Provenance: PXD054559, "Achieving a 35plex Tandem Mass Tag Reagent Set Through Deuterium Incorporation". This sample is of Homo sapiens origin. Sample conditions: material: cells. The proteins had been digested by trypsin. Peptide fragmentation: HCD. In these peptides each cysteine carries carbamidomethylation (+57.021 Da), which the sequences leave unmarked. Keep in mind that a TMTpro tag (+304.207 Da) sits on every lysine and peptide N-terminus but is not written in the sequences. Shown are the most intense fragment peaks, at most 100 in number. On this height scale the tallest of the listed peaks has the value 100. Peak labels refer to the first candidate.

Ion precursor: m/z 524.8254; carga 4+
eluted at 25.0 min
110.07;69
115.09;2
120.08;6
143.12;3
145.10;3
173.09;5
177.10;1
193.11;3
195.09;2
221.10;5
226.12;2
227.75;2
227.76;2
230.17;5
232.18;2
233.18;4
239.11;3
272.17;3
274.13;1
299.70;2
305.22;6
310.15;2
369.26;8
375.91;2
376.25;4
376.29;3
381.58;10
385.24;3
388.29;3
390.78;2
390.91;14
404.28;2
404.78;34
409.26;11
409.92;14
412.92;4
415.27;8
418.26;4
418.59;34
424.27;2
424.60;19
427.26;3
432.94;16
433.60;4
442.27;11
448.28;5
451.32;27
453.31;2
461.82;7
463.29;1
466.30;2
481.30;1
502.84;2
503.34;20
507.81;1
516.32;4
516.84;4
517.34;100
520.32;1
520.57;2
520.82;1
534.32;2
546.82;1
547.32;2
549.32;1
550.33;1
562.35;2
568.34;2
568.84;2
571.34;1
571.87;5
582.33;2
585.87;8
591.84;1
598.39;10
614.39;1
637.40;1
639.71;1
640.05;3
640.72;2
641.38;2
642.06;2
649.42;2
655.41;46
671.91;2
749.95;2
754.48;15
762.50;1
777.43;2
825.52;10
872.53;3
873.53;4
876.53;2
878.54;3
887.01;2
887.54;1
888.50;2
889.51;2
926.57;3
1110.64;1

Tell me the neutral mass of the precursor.
A neutral mass of 2095.272 Da follows from (m/z − 1.00728) × 4.

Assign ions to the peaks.
451.32 (y1), 598.39 (y2), 299.70 (y2++), 655.41 (y3), 754.48 (y4), 825.52 (y5), 926.57 (y6), 369.26 (b1++), 404.78 (b2++), 453.31 (b3++), 517.34 (b4++), 585.87 (b5++), 390.91 (b5+++), 424.60 (b6+++), 671.91 (b7++), 448.28 (b7+++), 481.30 (b8+++), 749.95 (b9++), 637.40 (y3-H2O), 520.32 (precursor-H2O++++), 520.57 (precursor-NH3++++), 145.10 (int(TA-CO)), 173.09 (int(TA)), 221.10 (int(HT-H2O)), 226.12 (int(PQ)), 239.11 (int(HT)), 310.15 (int(HTA)), 110.07 (imm H), 120.08 (imm F), 305.22 (tag ion), 520.82 (precursor-NH3++++ iso1)

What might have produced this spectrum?
KAPQHTAVGFK
Match confidence: 99%
Not ruled out: -

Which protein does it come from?
26S proteasome non-ATPase regulatory subunit 3 (PSMD3, O43242), residues 315 to 325.

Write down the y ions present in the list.
y1, y2, y3, y4, y5 and y6.

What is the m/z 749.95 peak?
m/z: 749.95 | Ion: b9++ | Description: the first 9 residues (KAPQHTAVG), charge 2+